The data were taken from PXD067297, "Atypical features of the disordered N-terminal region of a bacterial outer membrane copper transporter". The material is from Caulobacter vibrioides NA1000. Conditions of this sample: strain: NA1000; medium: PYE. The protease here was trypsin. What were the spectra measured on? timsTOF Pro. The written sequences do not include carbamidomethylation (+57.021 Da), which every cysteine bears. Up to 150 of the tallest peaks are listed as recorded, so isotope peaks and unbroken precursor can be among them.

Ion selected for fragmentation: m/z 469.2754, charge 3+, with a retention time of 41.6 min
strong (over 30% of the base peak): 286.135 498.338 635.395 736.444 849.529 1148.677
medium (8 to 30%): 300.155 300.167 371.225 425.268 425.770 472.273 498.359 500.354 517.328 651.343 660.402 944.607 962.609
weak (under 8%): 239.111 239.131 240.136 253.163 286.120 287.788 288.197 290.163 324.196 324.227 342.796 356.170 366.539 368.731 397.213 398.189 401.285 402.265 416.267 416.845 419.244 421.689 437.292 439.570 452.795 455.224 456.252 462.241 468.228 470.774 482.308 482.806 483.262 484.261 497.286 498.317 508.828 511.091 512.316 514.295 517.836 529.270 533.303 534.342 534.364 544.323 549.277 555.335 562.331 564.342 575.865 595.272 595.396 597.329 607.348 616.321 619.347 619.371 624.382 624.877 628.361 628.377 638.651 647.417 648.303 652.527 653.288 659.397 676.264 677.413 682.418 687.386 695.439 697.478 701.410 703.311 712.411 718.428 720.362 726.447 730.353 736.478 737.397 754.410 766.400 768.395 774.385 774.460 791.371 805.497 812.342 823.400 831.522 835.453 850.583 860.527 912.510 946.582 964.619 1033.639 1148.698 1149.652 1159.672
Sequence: SAVDAILTHPLIR - high, 99%
Modifications: none; Molecular formula: C63H108N18O18; Share of listed intensity explained: 48%; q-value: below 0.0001; From protein: methylmalonate-semialdehyde dehydrogenase (CoA acylating) (CCNA_02357, A0A0H3CA89); Position in protein: 207-219; Species: Caulobacter vibrioides; Residues whose order the peaks leave open: S1-A2, I12-R13
Explained peaks: internal TH (239.111) | b3-H2O (240.136) | y2 (288.197) | internal DAI (300.155) | internal PLI (324.227) | y6^2 (368.731) | y3 (401.285) | y7-H2O^2 (416.267) | y7^2 (425.268) | y4 (498.338) | y9^2 (517.328) | b12-H2O^2 (607.348) | y11^2 (624.382) | y5 (635.395) | y6-H2O (718.428) | y6 (736.444) | y7-H2O (831.522) | y7 (849.529) | y8-H2O (944.607) | y8 (962.609) | y9 (1033.639) | y10 (1148.677)